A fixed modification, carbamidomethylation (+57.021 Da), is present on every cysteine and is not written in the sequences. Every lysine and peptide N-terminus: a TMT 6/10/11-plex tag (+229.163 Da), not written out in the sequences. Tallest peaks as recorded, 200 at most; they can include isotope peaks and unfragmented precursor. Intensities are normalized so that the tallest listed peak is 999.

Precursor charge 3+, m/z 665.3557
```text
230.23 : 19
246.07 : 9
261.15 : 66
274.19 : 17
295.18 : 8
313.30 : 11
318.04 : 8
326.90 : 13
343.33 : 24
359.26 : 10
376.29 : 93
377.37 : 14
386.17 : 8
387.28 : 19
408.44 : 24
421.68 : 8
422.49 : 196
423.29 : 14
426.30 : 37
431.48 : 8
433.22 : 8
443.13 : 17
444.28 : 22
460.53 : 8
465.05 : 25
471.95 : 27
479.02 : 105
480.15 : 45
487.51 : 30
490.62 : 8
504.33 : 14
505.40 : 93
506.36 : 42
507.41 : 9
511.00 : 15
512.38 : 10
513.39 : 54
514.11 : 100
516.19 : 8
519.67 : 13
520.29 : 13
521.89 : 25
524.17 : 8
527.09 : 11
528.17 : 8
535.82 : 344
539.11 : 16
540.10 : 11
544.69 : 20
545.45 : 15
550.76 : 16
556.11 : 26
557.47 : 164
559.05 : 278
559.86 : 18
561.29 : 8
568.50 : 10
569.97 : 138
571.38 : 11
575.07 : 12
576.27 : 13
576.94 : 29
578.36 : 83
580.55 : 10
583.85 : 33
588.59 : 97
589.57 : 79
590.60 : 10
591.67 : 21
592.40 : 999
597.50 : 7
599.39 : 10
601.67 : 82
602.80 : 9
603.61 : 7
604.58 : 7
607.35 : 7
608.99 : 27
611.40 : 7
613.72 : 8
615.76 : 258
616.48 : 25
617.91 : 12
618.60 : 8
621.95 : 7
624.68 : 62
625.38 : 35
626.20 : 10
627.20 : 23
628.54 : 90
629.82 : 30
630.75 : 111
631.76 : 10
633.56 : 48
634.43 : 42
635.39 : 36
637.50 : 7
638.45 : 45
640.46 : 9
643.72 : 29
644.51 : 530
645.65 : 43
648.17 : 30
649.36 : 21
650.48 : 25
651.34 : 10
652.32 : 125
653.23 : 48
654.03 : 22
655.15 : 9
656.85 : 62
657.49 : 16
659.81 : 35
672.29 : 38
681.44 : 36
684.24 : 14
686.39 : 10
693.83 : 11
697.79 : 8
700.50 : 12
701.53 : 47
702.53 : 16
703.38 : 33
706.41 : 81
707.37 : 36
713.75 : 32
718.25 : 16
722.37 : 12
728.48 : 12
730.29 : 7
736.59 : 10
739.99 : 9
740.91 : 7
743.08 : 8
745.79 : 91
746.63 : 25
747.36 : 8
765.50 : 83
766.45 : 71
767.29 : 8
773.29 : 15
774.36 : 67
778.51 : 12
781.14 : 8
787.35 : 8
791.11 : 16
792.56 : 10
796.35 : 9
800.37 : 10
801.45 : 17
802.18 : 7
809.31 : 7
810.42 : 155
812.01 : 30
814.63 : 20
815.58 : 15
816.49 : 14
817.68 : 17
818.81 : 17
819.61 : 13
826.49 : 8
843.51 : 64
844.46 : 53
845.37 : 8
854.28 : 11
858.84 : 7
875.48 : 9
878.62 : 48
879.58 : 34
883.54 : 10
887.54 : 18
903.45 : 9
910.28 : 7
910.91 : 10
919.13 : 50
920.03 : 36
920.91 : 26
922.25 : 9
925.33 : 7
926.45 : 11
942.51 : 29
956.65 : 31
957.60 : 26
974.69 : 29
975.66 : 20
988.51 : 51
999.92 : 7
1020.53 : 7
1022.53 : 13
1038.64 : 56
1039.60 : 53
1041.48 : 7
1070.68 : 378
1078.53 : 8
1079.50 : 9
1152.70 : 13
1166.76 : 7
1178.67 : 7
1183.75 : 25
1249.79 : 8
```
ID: EFAEHICLLM[+15.9949]EK (0.99)
Modifications: oxidation on M10 | Molecular formula: C83[13C]8H146N18[15N]2O25S2 | Calculated mass: 1993.0419 Da | Mass error: +1.7 ppm | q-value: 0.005 | Organism: Homo sapiens | Neutral mass: 1993.045 Da | Order not fixed by the main ion series: E1-E4
Peak identities: y1+ 376.29, y1+ M+1 377.37, b5++ 422.49, b6++ 479.02, y2+ 505.40, b7++ 559.05, b8++ 615.76, y8++ 644.51, y3+ 652.32, y3+ M+1 653.23, b4+ 706.41, b4+ M+1 707.37, b10++ 745.79, y4+ 765.50, b5+ 843.51, y5+ 878.62, y5+ M+1 879.58, b6+ 956.65, y6+ 1038.64

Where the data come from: Sample: Homo sapiens. Experimental condition: run type: fraction series; strain: Jurkat; material: cells; health: T-cell acute lymphoblastic leukemia cell line; time: 4 hours; tmt channels: vehicle (DMSO) x3, ALV1 1 µM, ALV2 1 µM; fraction: 17. The sample was digested using trypsin. The fragmentation method was CID, and the measurements were made on Orbitrap Fusion Lumos. Fragment m/z values are accurate only to about 0.5.